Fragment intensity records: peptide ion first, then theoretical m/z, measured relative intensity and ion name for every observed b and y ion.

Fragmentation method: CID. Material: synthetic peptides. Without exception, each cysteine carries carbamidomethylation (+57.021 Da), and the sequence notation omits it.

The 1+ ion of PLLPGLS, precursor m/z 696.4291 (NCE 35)
219.1339 20 y2
324.2282 30 b3
373.2082 999 y4
421.2809 10 b4
478.3024 40 b5
486.2922 160 y5
591.3865 500 b6
599.3763 10 y6

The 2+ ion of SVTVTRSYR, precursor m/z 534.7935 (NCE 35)
175.1190 636 y1
187.1077 409 b2
288.1554 386 b3
291.1613 45 y4++
322.6899 23 b6++
338.1823 227 y2
341.6852 227 y5++
387.2238 45 b4
391.2194 272 y6++
425.2143 999 y3
441.7432 954 y7++
488.2715 91 b5
491.2774 182 y8++
581.3154 68 y4
644.3726 318 b6
682.3631 227 y5
731.4046 227 b7
781.4315 91 y6
882.4792 204 y7
894.4680 908 b8

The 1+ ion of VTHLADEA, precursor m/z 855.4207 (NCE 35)
338.1823 100 b3
451.2664 220 b4
518.2457 20 y5
522.3035 190 b5
637.3304 500 b6
655.3046 300 y6
756.3522 70 y7
766.3730 999 b7

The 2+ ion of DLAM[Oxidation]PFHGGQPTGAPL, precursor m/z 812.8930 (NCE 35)
229.1547 70 y2
300.1918 40 y3
447.1908 40 b4
555.3137 280 y6
584.2662 60 b11++
589.8013 10 y12++
663.3008 90 b13++
683.3723 20 y7
691.3120 40 b6
698.8193 609 b14++
740.3937 10 y8
747.3457 150 b15++
755.3796 80 y15++
797.4152 30 y9
828.3709 20 b7
934.4741 40 y10
942.4138 20 b9
1070.4724 410 b10
1167.5251 10 b11
1178.5953 170 y12
1268.5729 50 b12
1325.5942 50 b13
1396.6678 999 y14

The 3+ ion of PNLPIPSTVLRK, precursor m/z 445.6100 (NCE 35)
147.1128 20 y1
212.1030 410 b2
258.1868 20 y4++
303.2139 20 y2
308.7107 60 y5++
325.1870 440 b3
400.7531 999 y7++
416.2980 180 y3
422.2398 140 b4
457.2951 50 y8++
505.8215 749 y9++
515.3664 90 y4
535.3239 340 b5
562.3635 410 y10++
594.8586 70 b11++
616.4141 100 y5
619.3850 370 y11++
703.4461 90 y6
719.4086 10 b7
800.4988 240 y7
820.4564 20 b8
1010.6357 20 y9